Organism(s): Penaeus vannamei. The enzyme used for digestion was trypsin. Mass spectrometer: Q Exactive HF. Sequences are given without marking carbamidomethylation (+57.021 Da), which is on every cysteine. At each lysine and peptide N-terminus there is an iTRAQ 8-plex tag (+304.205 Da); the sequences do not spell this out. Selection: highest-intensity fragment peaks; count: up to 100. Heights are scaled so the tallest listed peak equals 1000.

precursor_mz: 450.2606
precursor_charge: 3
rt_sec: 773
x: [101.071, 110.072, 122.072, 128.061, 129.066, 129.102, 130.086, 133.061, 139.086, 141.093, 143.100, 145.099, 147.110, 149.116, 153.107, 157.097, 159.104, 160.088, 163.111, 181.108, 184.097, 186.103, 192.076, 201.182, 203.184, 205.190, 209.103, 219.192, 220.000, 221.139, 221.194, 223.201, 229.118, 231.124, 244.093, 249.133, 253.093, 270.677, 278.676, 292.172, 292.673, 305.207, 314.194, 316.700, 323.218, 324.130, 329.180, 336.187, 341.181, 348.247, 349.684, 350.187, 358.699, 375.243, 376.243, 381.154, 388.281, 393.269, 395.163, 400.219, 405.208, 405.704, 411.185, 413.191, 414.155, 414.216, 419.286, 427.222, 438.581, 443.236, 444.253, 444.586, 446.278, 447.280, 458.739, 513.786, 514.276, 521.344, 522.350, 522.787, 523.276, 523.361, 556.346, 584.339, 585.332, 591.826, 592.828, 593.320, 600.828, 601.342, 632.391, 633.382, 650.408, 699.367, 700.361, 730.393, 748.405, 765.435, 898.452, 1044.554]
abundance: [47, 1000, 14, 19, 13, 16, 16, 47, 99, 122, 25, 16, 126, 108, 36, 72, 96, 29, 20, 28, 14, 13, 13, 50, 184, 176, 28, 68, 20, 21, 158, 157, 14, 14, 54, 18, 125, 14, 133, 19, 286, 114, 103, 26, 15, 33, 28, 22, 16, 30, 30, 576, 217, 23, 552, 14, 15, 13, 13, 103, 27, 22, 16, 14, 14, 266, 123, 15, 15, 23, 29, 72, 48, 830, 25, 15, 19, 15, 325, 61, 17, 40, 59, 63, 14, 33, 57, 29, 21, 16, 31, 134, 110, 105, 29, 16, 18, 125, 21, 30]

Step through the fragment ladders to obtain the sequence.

Precursor: m/z 450.2606; charge: 3+; neutral mass: 1347.760 Da.

From the C-terminus, the y series, with water plus one proton (19.018) as its origin:
y2 522.350: +503.332 = a gap (could be A + K(+304.21), in either order)
y3 650.408: +128.058 = Q
y4 765.435: +115.027 = D
From the end of the y ladder to the whole peptide (MH+): 583.33 = residues not identified by this step

Reading from the N-terminal end, the b series starts at a proton (1.007):
b1 376.243: +375.236 = A with the terminal +304.21
b2 447.280: +71.037 = A
b3 584.339: +137.059 = H
b4 699.367: +115.028 = D
b6 898.452: +199.085 = a gap (could be A + Q, in either order)
Going from the last b ion to the whole peptide (MH+ minus water): 432.30 = K(+304.21)

From b 898.452, y 522.350 and the neutral mass: 71.03 = A

The peptide that matches is AAHDQAK, with a calculated mass of 1347.772 Da.

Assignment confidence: 90%
Marked peaks: 522.350 -> y2, 650.408 -> y3, 765.435 -> y4, 376.243 -> b1, 447.280 -> b2, 584.339 -> b3, 292.673 -> b3^2, 699.367 -> b4, 350.187 -> b4^2, 414.216 -> b5^2, 898.452 -> b6, 633.382 -> y3-NH3, 748.405 -> y4-NH3, 443.236 -> y5-NH3^2, 341.181 -> b4-H2O^2, 405.208 -> b5-H2O^2, 405.704 -> b5-NH3^2, 348.247 -> a1, 419.286 -> a2, 556.346 -> a3, 444.253 -> p-H2O^3, 444.586 -> p-NH3^3, 181.108 -> internal AH-CO, 209.103 -> internal AH, 244.093 -> internal DQ, 253.093 -> internal HD, 324.130 -> internal AHD, 101.071 -> imm. Q, 110.072 -> imm. H, 305.207 -> whole tag